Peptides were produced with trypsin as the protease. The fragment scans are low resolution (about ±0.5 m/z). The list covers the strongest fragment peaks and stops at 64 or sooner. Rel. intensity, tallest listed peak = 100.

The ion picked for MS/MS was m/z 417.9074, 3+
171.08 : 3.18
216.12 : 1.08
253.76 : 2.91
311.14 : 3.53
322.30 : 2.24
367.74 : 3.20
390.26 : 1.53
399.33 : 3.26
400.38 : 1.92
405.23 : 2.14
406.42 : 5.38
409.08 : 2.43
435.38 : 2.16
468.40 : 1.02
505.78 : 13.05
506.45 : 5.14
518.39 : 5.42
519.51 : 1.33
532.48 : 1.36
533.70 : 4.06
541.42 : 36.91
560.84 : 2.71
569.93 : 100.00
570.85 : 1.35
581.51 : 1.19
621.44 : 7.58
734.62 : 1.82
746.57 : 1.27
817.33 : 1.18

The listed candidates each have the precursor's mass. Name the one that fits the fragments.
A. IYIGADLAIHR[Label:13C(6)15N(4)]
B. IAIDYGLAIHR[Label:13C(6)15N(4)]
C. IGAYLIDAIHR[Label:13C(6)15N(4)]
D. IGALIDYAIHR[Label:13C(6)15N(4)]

IGAYLIDAIHR[Label:13C(6)15N(4)], listed as C.

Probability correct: 0.99
Matched peaks: y10++ at 569.93; y9++ at 541.42; y8++ at 505.78; y5+ at 621.44; b5+ at 518.39; y4+ at 506.45; y5++ at 311.14; y6++ at 367.74; b2+ at 171.08; y4++ at 253.76; y2+ at 322.30; y3+ at 435.38; b4+ at 405.23; b5+ isotope at 519.51; b7+ at 746.57